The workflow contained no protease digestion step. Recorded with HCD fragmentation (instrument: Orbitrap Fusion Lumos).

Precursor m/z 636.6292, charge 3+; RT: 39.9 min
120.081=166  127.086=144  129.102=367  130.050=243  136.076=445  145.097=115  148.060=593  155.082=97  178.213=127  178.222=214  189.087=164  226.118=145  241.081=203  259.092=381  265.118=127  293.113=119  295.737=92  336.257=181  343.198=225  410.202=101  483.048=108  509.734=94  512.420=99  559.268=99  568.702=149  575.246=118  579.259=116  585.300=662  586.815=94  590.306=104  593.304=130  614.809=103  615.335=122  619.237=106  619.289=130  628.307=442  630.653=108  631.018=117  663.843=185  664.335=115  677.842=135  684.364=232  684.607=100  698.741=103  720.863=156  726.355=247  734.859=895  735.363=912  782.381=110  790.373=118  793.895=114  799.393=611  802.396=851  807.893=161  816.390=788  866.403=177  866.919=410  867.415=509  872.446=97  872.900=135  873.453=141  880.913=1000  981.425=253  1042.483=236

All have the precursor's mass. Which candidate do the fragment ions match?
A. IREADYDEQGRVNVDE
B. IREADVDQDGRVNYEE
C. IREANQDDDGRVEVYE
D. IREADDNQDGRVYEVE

Candidate B.

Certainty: 99%
Identified fragments:
880.913 b15++
735.363 b13++ 13C
734.859 b13++
816.390 b14++
585.300 b5
799.393 b7
148.060 y1
136.076 immonium Y
628.307 b11++
259.092 y2-H2O
981.425 y8
726.355 b13-NH3++
130.050 y1-H2O
1042.483 b9
684.364 b6
866.403 y7
127.086 b2-NH3++
677.842 b12++
265.118 int. YE-CO
293.113 int. YE